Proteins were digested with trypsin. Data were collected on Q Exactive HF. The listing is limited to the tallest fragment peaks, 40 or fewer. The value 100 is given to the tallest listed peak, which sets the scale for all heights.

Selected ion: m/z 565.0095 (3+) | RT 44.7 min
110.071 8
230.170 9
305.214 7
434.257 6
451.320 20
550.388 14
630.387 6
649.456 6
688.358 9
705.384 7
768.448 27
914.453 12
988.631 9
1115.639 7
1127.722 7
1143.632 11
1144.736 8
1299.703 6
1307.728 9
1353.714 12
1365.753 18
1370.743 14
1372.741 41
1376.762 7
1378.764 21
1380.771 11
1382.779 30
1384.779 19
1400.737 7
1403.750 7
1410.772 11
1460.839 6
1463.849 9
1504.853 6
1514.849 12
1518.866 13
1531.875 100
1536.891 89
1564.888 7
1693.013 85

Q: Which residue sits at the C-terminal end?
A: Lysine (K).

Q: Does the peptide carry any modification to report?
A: Yes, it is modified: a TMTpro tag on the N-terminus and a TMTpro tag on K9.

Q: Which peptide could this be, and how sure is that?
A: [TMTpro]-EDRPELVVK[TMTpro]
Confidence in the match: very high
Alternatives: none

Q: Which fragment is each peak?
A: {"precursor": 1693.013, "y1": 451.320, "y2": 550.388, "b5-NH3": 914.453, "b7": 1143.632, "b3-NH3": 688.358, "y6": 988.631, "y7": 1144.736, "cleaved tag": 305.214, "a7": 1115.639, "b3": 705.384, "b1": 434.257, "y3": 649.456, "y8++": 630.387}

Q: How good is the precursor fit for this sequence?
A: m/z calculated: 565.0095. Resulting error: 0.0 ppm.